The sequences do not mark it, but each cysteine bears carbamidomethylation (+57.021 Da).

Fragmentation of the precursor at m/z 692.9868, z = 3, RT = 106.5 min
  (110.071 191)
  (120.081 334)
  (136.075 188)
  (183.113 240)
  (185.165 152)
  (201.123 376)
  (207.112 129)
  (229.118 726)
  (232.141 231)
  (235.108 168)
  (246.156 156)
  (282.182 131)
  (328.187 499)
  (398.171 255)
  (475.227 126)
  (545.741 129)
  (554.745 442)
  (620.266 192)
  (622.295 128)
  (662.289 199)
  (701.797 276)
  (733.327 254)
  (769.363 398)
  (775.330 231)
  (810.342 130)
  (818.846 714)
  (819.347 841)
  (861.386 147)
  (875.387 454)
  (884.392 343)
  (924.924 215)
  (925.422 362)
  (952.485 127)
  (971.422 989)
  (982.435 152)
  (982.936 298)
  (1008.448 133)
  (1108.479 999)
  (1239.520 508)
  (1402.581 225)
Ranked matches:
- LDVLSFYMHSDFFNEGR	0.99
Mods: none
Chemical formula: C95H133N23O28S
Calculated mass: 2075.9411 Da
Species: Toxoplasma gondii
Observed mass: 2075.939 Da
Order taken from the database: N14-E15, G16-R17
Fragment annotation: 110.071 (immonium H) | 120.081 (immonium F) | 136.075 (immonium Y) | 201.123 (a2) | 207.112 (int. SF-CO) | 229.118 (b2) | 232.141 (y2) | 235.108 (int. SF) | 328.187 (b3) | 398.171 (int. SFY) | 475.227 (y4) | 545.741 (y9-H2O^2) | 554.745 (y9^2) | 620.266 (y10^2) | 622.295 (y5) | 701.797 (y11^2) | 769.363 (y6) | 775.330 (y12^2) | 818.846 (y13^2) | 819.347 (y13^2+i) | 875.387 (y14^2) | 884.392 (y7) | 924.924 (y15^2) | 925.422 (y15^2+i) | 971.422 (y8) | 982.435 (y16^2) | 982.936 (y16^2+i) | 1108.479 (y9) | 1239.520 (y10) | 1402.581 (y11)

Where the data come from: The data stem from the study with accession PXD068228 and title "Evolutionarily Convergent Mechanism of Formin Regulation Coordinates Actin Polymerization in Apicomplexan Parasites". Species of origin: Toxoplasma gondii ME49. Recorded for this sample: strain: ME49; extract: in-gel tryptic digest. Protein digestion was performed with trypsin. Acquired on Orbitrap Eclipse.